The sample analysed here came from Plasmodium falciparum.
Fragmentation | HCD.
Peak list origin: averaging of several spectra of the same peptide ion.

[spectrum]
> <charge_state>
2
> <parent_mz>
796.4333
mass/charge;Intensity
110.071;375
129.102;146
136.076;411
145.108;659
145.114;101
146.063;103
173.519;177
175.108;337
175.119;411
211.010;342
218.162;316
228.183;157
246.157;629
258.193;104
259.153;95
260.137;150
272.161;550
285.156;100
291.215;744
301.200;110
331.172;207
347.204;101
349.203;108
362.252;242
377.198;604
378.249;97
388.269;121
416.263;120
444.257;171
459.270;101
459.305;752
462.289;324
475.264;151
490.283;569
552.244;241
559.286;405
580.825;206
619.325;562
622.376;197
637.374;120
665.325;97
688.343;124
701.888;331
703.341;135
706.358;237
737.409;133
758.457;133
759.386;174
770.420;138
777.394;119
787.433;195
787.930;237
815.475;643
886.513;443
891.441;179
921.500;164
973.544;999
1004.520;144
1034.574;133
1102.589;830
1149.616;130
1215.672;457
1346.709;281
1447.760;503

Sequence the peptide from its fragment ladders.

Precursor m/z 796.4333 at 2+ works out to 1590.852 Da neutral mass.

With water plus a proton (19.018) as the starting point, the y ladder from the C-terminus reads:
y1 175.119: +156.101 = R
y3 347.204: +172.085 = a gap that could be A + T
y4 475.264: +128.060 = Q
y ion 758.457: +283.193 = an unassigned stretch
y ion 815.475: +57.018 = G
y ion 886.513: +71.038 = A
y ion 973.544: +87.031 = S
y ion 1102.589: +129.045 = E
y ion 1215.672: +113.083 = L/I
Step from the last y ion to MH+: 376.19 = a gap that could be M + T, after taking off the terminal +144.10

b-ion ladder, read starting at the N-terminus, from a single proton (1.007):
b1 246.157: +245.150 = T with the terminal +144.10
b2 377.198: +131.041 = M
b3 490.283: +113.085 = L/I
b4 619.325: +129.042 = E
b5 706.358: +87.033 = S
b6 777.394: +71.036 = A
b ion 891.441: +114.047 = tentatively N, or G + G
b ion 1004.520: +113.079 = L/I
b ion 1346.709: +342.189 = a gap that could be R + W
What remains between the final b ion and the whole peptide (MH+, less water)? 227.14 = a gap that could be A + R, or L/I + N, or Q + V

b 891.441 plus y 758.457 differs from the neutral mass plus two protons by 57.03 = G
b 1004.520 plus y 475.264 differs from the neutral mass plus two protons by 113.08 = L/I
b 1346.709 plus y 347.204 differs from the neutral mass plus two protons by 101.05 = T
b 1346.709 plus y 175.119 differs from the neutral mass plus two protons by 71.04 = A

The spectrum is assigned to (itraq4)-TMLESAGGLIQTAR, calculated mass 1590.852 Da. Note that the steps do not separate L from I.

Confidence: 0.99
Assigned peaks: 175.12 is y(1), 347.20 is y(3), 475.26 is y(4), 758.46 is y(7), 815.48 is y(8), 886.51 is y(9), 973.54 is y(10), 1102.59 is y(11), 1215.67 is y(12), 246.16 is b(1), 377.20 is b(2), 490.28 is b(3), 619.33 is b(4), 706.36 is b(5), 777.39 is b(6), 891.44 is b(8), 1004.52 is b(9), 1346.71 is b(12), 688.34 is b(5)-H2O, 759.39 is b(6)-H2O, 218.16 is a(1), 349.20 is a(2), 462.29 is a(3), 787.43 is prec-H2O(2+), 145.11 is intact tag, 787.93 is prec-H2O(2+) M+1